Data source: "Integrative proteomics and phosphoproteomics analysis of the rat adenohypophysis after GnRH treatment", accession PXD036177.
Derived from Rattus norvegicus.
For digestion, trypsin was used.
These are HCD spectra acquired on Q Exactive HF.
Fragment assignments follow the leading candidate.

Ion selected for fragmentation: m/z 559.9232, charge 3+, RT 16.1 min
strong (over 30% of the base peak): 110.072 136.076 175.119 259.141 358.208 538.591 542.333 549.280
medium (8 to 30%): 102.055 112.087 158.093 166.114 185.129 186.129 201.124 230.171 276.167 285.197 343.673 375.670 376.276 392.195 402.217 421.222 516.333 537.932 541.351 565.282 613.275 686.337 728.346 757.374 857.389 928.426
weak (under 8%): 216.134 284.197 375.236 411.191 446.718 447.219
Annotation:
175.119	y1
613.275	y4
375.670	y5(2+)
411.191	y6(2+)
402.217	b2
565.282	b3
728.346	b4
857.389	b5
928.426	b6
158.093	y1-17
421.222	y3-64
549.280	y4-64
686.337	y5-64
343.673	y5-64(2+)
757.374	y6-64
538.591	prec-64(3+)
102.055	imm E
110.072	imm H
112.087	imm R-17
136.076	imm Y
230.171	tag ion
Proposed sequence: [TMT6plex]-GDYYEAHQM[Oxidation]YR (0.99)
Elemental formula: C71[13C]4H105N18[15N]O23S
Calculated monoisotopic mass: 1676.7456 Da
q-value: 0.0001
Protein's organism: Rattus norvegicus